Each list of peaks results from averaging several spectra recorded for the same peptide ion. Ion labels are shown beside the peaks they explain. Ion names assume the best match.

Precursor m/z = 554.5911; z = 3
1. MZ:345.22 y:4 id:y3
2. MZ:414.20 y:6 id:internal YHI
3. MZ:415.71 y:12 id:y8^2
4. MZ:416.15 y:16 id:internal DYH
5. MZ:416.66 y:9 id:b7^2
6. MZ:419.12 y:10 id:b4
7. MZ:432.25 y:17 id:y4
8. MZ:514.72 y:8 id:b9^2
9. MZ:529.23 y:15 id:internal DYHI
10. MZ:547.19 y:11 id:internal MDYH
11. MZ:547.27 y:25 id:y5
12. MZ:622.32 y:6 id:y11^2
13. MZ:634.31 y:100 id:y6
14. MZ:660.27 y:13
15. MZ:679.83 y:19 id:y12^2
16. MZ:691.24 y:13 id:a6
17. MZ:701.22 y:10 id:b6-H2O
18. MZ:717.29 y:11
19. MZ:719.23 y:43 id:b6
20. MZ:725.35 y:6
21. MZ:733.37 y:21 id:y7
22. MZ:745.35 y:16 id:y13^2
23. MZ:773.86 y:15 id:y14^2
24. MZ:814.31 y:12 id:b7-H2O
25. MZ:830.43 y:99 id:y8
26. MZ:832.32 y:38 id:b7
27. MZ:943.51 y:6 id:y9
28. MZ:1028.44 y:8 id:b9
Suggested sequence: N(deam)GMDYHIPVSDSVAR, very strong
Modifications: deamidation on N1
Elemental formula: C70H108N20O25S
Matched intensity: 95%
Order not fixed by the main ion series: Y5-H6, V13-R15

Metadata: The sample comes from Zea mays. Spectra were acquired by CID fragmentation.